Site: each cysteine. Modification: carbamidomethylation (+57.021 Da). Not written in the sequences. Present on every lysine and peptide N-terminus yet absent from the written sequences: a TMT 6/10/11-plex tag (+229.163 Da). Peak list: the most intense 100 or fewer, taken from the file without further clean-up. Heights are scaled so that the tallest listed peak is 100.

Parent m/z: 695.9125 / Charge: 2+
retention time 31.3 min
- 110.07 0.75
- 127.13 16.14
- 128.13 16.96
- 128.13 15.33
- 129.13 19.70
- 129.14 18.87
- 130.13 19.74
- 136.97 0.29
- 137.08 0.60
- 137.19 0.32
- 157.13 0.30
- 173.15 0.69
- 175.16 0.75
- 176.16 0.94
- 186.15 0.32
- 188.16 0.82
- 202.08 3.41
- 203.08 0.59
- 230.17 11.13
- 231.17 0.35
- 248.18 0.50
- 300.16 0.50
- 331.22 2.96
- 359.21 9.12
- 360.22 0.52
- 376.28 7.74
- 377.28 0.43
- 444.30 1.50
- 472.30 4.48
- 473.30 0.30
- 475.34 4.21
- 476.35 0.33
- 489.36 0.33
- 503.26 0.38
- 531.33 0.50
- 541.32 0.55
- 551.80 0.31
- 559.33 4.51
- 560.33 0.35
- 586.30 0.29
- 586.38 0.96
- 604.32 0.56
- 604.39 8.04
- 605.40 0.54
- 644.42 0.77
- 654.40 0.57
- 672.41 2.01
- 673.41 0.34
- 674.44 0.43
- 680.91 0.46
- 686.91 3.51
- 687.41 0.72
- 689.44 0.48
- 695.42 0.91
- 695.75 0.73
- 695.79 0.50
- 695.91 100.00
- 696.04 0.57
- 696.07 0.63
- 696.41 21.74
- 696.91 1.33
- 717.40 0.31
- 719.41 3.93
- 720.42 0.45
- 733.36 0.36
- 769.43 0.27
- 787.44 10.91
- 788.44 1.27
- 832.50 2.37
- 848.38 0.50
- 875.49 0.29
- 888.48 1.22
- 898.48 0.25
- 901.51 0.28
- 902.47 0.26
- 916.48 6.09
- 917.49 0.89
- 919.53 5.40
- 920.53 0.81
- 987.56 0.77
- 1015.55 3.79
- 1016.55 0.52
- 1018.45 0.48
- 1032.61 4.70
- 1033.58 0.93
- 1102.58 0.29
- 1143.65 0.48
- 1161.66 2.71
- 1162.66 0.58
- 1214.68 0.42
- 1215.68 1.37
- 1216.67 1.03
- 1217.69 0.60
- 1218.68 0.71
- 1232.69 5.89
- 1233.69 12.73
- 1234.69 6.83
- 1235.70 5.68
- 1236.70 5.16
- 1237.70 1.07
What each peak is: y(1) +K (376.28) | y(2) +V (475.34) | y(3) +E (604.39) | y(4) +D (719.41) | y(5) +L (832.50) | y(6) +S (919.53) | y(7) +I (1032.61) | b(1) +E (359.21) | b(2) +I (472.30) | b(3) +S (559.33) | b(4) +L (672.41) | b(5) +D (787.44) | b(6) +E (916.48) | b(7) +V (1015.55) | y(3)-H2O (586.38) | y(6)-H2O (901.51) | b(3)-H2O (541.32) | b(4)-H2O (654.40) | b(5)-H2O (769.43) | a(1) (331.22) | a(2) (444.30) | a(3) (531.33) | a(4) (644.42) | a(6) (888.48) | a(7) (987.56) | precursor-H2O 2+ (686.91) | precursor 2+ (695.91) | tag ion (230.17) | reporter ion (127.13) | reporter ion (128.13) | reporter ion (128.13) | reporter ion (129.13) | reporter ion (129.14) | reporter ion (130.13) | tag ion M+1 (231.17) | b(1) M+1 (360.22) | y(1) M+1 (377.28) | b(2) M+1 (473.30) | y(2) M+1 (476.35) | b(3) M+1 (560.33) | b(4) M+1 (673.41) | precursor-H2O 2+ M+1 (687.41) | precursor 2+ M+1 (696.41) | precursor 2+ M+2 (696.91) | y(4) M+1 (720.42) | b(5) M+1 (788.44) | y(6) M+1 (920.53) | b(7) M+1 (1016.55)
Call: EISLDEVK
Probability correct: 0.50
Could also be: ELSLDEVK, 0.50
The I/L forms fit the peaks equally well.
Precursor neutral mass: 1389.810 Da

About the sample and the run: The origin of the sample is Chryseobacterium sp. P567. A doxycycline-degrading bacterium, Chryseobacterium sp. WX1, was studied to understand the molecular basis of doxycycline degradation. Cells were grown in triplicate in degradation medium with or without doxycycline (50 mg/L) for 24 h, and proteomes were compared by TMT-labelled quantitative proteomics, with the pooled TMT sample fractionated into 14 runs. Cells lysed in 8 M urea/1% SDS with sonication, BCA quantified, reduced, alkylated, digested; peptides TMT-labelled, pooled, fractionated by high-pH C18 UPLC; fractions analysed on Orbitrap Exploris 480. Experimental condition: strain: WX1; material: cells; time: 24 h; medium: doxycycline degradation medium. Proteolysis: trypsin. The spectra come from Orbitrap Exploris 480, and fragmentation was by HCD.